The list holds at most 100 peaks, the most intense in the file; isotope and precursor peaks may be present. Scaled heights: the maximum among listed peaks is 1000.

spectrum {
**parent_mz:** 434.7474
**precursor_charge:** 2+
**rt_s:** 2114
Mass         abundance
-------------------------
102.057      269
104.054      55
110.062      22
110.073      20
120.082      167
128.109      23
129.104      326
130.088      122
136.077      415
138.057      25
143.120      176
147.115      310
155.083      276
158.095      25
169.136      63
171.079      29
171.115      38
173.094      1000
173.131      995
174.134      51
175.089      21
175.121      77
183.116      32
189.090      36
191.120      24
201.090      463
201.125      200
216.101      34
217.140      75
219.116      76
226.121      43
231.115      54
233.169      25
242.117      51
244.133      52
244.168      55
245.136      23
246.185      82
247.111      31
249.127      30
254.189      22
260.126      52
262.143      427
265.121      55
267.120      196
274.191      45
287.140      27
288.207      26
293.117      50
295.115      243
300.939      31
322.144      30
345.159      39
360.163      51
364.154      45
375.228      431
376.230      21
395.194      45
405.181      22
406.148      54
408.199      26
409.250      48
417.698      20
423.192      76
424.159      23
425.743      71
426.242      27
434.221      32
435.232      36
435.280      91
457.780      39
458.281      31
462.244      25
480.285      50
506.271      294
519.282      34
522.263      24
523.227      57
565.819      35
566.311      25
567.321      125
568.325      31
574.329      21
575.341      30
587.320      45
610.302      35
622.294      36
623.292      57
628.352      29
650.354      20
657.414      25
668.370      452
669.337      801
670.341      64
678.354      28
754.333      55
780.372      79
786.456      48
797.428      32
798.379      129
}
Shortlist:
1. SLTSAYVK, 99%
Modified residues: none
Chemical formula: C39H65N9O13
Monoisotopic mass: 867.4702 Da
Precursor error: +11.6 ppm
Observed mass: 867.480 Da
Residues whose order the peaks leave open: S1-L2
Identified fragments: 147.115 y1 +K, 246.185 y2 +V, 409.250 y3 +Y, 480.285 y4 +A, 567.321 y5 +S, 668.370 y6 +T, 201.125 b2 +SL, 129.104 y1-H2O, 130.088 y1-NH3, 650.354 y6-H2O, 183.116 b2-H2O, 173.131 a2, 425.743 prec-H2O^2, 242.117 int. TSA-H2O, 260.126 int. TSA, 322.144 int. SAY, 423.192 int. TSAY, 136.077 imm. Y, 174.134 a2 iso1, 426.242 prec-H2O^2 iso1, 568.325 y5 iso1

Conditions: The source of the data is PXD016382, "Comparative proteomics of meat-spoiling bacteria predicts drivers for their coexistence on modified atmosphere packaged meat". Sample details: material: bacterial cells; medium: meat simulation medium; time: exponential growth phase. The proteins were cleaved with trypsin. Precursors were fragmented using HCD; instrument: Q Exactive HF-X.